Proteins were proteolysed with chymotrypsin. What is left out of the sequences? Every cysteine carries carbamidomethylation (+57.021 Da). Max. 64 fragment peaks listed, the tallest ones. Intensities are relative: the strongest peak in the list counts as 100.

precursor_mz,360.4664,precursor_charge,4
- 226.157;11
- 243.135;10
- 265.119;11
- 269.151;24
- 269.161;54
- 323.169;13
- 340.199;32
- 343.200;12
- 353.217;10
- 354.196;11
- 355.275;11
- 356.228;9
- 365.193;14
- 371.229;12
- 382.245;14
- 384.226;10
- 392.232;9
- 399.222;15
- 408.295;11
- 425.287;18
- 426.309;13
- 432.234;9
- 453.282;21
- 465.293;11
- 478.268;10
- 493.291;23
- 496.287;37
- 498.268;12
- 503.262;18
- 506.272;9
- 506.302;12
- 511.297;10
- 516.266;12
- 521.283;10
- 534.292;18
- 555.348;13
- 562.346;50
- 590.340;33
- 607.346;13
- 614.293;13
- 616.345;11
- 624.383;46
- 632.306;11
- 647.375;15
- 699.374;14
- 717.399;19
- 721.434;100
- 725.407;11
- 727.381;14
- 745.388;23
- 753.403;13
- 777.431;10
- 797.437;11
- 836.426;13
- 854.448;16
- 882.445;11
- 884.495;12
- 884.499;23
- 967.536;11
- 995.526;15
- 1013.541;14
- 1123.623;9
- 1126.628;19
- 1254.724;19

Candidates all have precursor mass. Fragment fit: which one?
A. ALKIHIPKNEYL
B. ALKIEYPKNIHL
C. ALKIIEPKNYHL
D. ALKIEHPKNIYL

B, peptide ALKIEYPKNIHL.

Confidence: secure, 99%
Peak assignments: y(6) = 721.434, y(2) = 269.161, y(5) = 624.383, y(4) = 496.287, int. PKNIH = 590.340, int. PKN = 340.199, y(7) = 884.499, int. KNIH = 493.291, int. PKNI = 453.282, y(10) = 1254.724, y(9) = 1126.628, int. KIEY = 534.292, int. YPKN = 503.262, y(8)-H2O = 995.526, y(8) = 1013.541, int. NIH = 365.193, y(3) = 382.245, b(5) = 555.348, b(4) = 426.309, int. KIE = 371.229, y(8)-H2O++ = 498.268, b(4)-H2O = 408.295, int. KIE-H2O = 353.217, int. KNI = 356.228